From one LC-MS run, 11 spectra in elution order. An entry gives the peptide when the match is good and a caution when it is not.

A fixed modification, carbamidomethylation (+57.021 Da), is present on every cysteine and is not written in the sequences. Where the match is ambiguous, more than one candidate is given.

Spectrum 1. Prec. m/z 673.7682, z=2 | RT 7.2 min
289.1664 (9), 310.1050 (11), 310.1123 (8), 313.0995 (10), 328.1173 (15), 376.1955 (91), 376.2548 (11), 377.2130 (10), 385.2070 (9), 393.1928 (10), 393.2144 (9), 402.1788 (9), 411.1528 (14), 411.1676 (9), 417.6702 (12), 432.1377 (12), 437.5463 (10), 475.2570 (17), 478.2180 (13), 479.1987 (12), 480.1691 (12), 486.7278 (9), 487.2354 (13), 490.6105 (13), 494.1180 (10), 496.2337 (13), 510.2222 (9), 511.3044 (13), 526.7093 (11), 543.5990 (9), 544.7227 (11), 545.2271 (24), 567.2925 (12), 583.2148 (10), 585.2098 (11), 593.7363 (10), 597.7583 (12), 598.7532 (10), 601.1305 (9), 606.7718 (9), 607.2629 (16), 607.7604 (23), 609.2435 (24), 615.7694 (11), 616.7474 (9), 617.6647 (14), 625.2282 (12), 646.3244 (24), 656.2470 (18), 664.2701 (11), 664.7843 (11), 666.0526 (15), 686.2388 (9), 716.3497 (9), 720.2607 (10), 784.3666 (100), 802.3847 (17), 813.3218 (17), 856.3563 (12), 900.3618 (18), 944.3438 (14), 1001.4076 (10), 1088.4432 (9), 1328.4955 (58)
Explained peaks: {"289.1664": "y2 +NR", "376.1955": "y3 +S", "475.2570": "y4 +V", "646.3244": "y6 +GN", "813.3218": "y7 +S[+79.9663]", "900.3618": "y8 +S", "1001.4076": "y9 +T", "1088.4432": "y10 +S", "544.7227": "y10^2+", "609.2435": "y11^2+ +E", "802.3847": "y8-98", "328.1173": "b3-18"}
ID: EESTSS[+79.9663]GNVSNR
Confidence in the match: high
Other possibilities: EESTS[+79.9663]SGNVSNR - very low
Explained intensity: 26% | Source protein: Transcription elongation factor A protein 1 (TCEA1, P23193)

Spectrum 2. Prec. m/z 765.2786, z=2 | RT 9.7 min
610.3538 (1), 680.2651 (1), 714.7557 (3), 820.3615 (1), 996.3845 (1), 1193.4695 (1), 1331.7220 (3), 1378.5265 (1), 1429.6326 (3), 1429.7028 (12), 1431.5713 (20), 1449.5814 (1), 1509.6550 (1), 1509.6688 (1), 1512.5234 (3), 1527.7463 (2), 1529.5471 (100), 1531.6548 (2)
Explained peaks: {"996.3845": "y9", "714.7557": "y12^2+ +HS[+79.9663]Q", "1193.4695": "y11-98", "1529.5471": "p"}
ID: THS[+79.9663]QGGY[+79.9663]GSQGYK
Confidence in the match: low
Other possibilities: THS[+79.9663]QGGYGSQGY[+79.9663]K - very low; THS[+79.9663]QGGYGS[+79.9663]QGYK - very low

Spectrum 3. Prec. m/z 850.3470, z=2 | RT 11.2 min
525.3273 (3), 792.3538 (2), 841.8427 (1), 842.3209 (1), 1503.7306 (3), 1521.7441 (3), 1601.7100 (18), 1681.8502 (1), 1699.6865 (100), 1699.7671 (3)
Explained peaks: {"525.3273": "y4", "841.8427": "p-17^2+", "1699.6865": "p"}
ID: LS[+79.9663]GEHSESST[+79.9663]PRPR
Confidence in the match: very low
Other possibilities: LSGEHS[+79.9663]ESST[+79.9663]PRPR - very low; LSGEHSES[+79.9663]ST[+79.9663]PRPR - very low; LSGEHSESS[+79.9663]T[+79.9663]PRPR - very low

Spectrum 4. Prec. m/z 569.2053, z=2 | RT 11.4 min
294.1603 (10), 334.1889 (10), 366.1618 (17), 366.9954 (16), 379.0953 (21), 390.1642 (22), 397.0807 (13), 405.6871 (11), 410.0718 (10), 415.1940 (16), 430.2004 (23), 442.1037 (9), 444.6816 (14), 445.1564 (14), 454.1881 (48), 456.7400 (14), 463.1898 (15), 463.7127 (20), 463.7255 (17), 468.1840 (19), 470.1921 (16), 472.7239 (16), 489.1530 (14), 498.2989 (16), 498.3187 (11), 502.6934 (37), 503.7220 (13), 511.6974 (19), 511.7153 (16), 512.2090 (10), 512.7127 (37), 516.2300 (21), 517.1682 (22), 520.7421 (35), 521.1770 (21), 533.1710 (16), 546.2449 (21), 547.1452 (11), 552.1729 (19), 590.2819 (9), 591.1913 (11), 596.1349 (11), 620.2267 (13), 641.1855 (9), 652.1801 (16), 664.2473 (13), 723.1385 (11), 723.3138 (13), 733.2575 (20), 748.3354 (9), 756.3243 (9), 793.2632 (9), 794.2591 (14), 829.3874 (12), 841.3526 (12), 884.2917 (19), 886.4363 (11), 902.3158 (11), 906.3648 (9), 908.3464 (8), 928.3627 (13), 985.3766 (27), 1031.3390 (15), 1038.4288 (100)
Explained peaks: {"498.2989": "y4", "908.3464": "y6 +S[+79.9663]Y[+79.9663]", "397.0807": "b3 +NDS[+79.9663]", "723.3138": "y5-18", "405.6871": "y6-98^2+", "463.1898": "y7-98^2+", "723.1385": "b5-18"}
ID: NDS[+79.9663]Y[+79.9663]TLHK
Confidence in the match: moderate
Other possibilities: NDSY[+79.9663]T[+79.9663]LHK - very low
Source protein: 26S proteasome regulatory subunit 8 (PSMC5, P62195)

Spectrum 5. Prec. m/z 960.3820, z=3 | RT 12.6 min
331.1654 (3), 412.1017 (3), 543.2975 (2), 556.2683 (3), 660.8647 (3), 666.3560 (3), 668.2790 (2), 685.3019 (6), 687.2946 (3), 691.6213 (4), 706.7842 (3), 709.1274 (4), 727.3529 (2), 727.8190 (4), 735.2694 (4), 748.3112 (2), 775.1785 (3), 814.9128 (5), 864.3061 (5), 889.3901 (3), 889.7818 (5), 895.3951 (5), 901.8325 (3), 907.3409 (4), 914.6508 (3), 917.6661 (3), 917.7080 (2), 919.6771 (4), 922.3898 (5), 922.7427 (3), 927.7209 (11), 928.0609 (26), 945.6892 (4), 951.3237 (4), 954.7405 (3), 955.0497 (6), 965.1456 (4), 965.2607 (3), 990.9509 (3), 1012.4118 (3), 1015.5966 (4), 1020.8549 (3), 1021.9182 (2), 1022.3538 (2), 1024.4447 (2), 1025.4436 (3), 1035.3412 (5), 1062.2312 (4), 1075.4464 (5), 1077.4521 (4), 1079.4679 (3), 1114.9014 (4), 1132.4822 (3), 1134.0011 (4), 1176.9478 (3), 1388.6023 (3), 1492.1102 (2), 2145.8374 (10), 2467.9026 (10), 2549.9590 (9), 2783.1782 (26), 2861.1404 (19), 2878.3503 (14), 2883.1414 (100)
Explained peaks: {"668.2790": "y11^2+", "2145.8374": "y18", "331.1654": "b3 +KSD", "1020.8549": "b18^2+", "1176.9478": "b21^2+ +IAQ", "2467.9026": "b22 +D", "889.3901": "y15-17^2+", "1024.4447": "y18-98^2+", "864.3061": "b16-98^2+", "927.7209": "p-98^3+", "928.0609": "p-98^3+ 13C"}
ID: KSDGACDS[+79.9663]PSSDKENS[+79.9663]SQIAQDHQK
Confidence in the match: very low
Other possibilities: KSDGACDSPSSDKENS[+79.9663]S[+79.9663]QIAQDHQK - very low; KSDGACDSPSS[+79.9663]DKENS[+79.9663]SQIAQDHQK - very low; KSDGACDS[+79.9663]PSSDKENSS[+79.9663]QIAQDHQK - very low

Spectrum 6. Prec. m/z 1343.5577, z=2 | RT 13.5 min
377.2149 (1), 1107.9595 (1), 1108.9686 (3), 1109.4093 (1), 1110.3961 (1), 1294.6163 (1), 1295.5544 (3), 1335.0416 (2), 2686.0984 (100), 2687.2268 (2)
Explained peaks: {"377.2149": "y3 +TTR", "1107.9595": "y24^2+", "1109.4093": "b12", "1335.0416": "p-17^2+", "2686.0984": "p"}
ID: ASPSENNAGGGS[+79.9663]PSSGSGGNPTNTSGTTR
Confidence in the match: very low
Other possibilities: ASPSENNAGGGSPSSGSGGNPTNTS[+79.9663]GTTR - very low; ASPSENNAGGGSPSSGSGGNPTNT[+79.9663]SGTTR - very low; ASPSENNAGGGSPSSGSGGNPT[+79.9663]NTSGTTR - very low

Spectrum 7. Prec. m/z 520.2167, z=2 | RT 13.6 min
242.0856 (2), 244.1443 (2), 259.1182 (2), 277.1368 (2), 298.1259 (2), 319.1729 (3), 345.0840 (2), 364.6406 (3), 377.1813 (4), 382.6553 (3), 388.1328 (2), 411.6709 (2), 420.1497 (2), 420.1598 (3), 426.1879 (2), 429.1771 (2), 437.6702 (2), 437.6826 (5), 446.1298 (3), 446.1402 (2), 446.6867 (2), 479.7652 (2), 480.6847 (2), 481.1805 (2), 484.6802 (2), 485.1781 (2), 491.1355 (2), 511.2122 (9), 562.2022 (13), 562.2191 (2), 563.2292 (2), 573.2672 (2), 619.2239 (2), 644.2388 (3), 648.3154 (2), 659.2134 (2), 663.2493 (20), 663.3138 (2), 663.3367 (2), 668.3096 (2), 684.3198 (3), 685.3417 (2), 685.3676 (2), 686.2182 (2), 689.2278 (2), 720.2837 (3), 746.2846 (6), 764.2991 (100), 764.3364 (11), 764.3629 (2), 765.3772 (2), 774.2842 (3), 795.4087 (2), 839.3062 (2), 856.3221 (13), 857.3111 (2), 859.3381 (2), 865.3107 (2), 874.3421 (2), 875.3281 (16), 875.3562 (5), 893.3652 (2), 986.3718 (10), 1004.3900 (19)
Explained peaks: {"319.1729": "y3 +GSR", "562.2022": "y4 +Y[+79.9663]", "663.2493": "y5 +T", "764.2991": "y6 +T", "382.6553": "y6^2+", "446.6867": "y7^2+ +Q", "377.1813": "b3 +FQT", "865.3107": "b7", "244.1443": "y2-18", "746.2846": "y6-18", "874.3421": "y7-18", "875.3281": "y7-17", "437.6702": "y7-18^2+", "511.2122": "p-18^2+", "345.0840": "internal-TY[+79.9663]", "446.1298": "internal-TTY[+79.9663]"}
ID: FQTTY[+79.9663]GSR
Confidence in the match: very high
Other possibilities: n/a
Explained intensity: 56% | Source protein: Vesicle-associated membrane protein 7 (VAMP7, P51809)

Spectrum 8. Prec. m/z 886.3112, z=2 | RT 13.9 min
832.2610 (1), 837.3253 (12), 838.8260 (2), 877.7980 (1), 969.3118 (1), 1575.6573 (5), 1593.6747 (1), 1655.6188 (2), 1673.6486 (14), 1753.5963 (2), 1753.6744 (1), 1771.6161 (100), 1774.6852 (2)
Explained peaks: {"832.2610": "b6", "969.3118": "b7 +H", "837.3253": "p-98^2+", "877.7980": "p-17^2+", "1771.6161": "p"}
ID: DRDY[+79.9663]SDHPSGGS[+79.9663]YR
Confidence in the match: very low
Other possibilities: DRDY[+79.9663]SDHPS[+79.9663]GGSYR - very low; DRDY[+79.9663]SDHPSGGSY[+79.9663]R - very low

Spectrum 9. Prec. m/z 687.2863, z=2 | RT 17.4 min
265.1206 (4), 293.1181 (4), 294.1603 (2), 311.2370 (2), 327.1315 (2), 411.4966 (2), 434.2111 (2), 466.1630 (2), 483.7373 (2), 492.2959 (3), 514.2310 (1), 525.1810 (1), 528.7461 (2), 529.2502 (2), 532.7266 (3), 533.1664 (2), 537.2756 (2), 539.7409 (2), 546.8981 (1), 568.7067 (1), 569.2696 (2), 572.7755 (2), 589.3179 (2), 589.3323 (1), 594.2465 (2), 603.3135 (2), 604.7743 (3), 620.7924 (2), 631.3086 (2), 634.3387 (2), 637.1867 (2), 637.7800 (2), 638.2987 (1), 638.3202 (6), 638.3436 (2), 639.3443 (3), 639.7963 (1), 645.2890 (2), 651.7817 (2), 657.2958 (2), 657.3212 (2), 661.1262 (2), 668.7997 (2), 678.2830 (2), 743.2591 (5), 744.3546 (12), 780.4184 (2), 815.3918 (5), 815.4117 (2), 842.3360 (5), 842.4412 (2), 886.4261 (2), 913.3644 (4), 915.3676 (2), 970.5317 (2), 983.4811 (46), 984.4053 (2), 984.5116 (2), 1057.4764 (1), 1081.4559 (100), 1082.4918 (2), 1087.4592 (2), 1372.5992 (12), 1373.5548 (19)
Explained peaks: {"743.2591": "y6", "842.3360": "y7 +V", "913.3644": "y8 +A", "984.4053": "y9 +A", "1081.4559": "y10 +P", "293.1181": "b2 +YE", "631.3086": "b6", "645.2890": "y6-98", "744.3546": "y7-98", "815.3918": "y8-98", "886.4261": "y9-98", "983.4811": "y10-98", "514.2310": "b5-18", "265.1206": "a2", "603.3135": "a6", "638.2987": "p-98^2+", "678.2830": "p-18^2+", "1373.5548": "p"}
ID: YEPAAVS[+79.9663]EQGDK
Confidence in the match: high
Other possibilities: n/a
Explained intensity: 68% | Source protein: Sodium/potassium-transporting ATPase subunit alpha-1 (ATP1A1, P05023)

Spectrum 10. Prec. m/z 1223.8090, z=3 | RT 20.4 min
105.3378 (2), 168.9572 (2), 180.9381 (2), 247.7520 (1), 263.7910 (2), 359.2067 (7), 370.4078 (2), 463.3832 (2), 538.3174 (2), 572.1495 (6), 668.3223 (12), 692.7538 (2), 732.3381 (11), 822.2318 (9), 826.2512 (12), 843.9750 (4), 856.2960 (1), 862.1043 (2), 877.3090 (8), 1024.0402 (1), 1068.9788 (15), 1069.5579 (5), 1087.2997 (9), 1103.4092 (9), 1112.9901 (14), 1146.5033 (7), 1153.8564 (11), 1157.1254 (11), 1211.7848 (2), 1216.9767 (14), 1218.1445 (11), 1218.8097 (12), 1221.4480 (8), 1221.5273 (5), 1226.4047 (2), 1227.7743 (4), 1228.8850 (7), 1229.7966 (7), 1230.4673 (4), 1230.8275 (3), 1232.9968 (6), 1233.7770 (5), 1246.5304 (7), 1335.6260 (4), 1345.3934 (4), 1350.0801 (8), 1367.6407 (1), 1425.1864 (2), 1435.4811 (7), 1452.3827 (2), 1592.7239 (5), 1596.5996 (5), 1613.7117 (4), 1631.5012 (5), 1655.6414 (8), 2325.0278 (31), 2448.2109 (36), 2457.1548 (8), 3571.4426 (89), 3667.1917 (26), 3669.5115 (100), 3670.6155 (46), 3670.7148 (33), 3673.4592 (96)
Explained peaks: {"359.2067": "y3 +PSR", "732.3381": "y14^2+", "1068.9788": "y20^2+", "2325.0278": "y22 +TS", "1087.2997": "b9", "1345.3934": "b11 +EE", "1435.4811": "b13-98", "1655.6414": "b31-98^2+", "1218.1445": "p-17^3+"}
ID: NSCQDS[+79.9663]EADEETSPGFDEQEDGSSSQTANKPSR
Confidence in the match: very low
Other possibilities: NS[+79.9663]CQDSEADEETSPGFDEQEDGSSSQTANKPSR - very low

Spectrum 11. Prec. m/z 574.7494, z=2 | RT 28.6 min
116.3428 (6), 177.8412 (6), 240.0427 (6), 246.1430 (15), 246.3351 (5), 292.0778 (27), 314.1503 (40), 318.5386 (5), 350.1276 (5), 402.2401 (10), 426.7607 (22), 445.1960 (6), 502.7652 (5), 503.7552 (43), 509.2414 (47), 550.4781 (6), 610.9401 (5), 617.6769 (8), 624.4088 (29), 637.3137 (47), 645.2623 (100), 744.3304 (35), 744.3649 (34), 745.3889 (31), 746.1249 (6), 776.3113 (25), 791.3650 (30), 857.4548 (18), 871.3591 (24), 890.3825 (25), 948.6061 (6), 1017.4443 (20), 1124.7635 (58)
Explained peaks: {"645.2623": "y5", "744.3304": "y6 +V", "1017.4443": "y8 +CL", "292.0778": "b2 +MC"}
ID: MCLVY[+79.9663]PASK
Confidence in the match: very high
Other possibilities: n/a
Explained intensity: 24% | Source protein: Cytoskeleton-associated protein 5 (CKAP5, Q14008)

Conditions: Species of origin: Homo sapiens. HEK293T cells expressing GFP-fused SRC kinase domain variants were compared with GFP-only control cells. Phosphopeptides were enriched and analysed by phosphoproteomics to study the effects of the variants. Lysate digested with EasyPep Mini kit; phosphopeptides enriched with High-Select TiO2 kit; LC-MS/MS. Sample details: strain: HEK293T; material: cell lysate; extract: TiO2 phosphopeptide enrichment. Proteins were subjected to digestion with trypsin.